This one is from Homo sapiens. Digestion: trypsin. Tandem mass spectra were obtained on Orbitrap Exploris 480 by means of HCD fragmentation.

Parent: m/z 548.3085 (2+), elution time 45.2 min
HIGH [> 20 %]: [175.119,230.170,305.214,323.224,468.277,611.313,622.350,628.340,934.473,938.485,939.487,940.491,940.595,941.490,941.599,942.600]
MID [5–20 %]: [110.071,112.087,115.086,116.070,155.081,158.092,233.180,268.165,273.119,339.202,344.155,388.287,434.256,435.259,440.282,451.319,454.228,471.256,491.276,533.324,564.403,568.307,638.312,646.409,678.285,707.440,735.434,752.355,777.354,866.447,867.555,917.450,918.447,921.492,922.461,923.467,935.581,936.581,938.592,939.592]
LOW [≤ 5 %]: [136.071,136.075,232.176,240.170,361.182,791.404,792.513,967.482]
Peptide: [TMTpro]-YPGIADR (leaning)
Observed mass: 1094.602 Da
Matched peaks: 112.087 [imm. R-17], 136.075 [imm. Y], 158.092 [y_1-17], 175.119 [y_1], 268.165 [internal-PGI], 273.119 [y_2-17], 305.214 [intact tag], 339.202 [internal-PGIA], 344.155 [y_3-17], 361.182 [y_3], 440.282 [a_1], 454.228 [internal-PGIAD], 468.277 [b_1], 611.313 [y_6-17], 622.350 [b_3], 628.340 [y_6], 707.440 [a_4], 735.434 [b_4], 921.492 [b_6]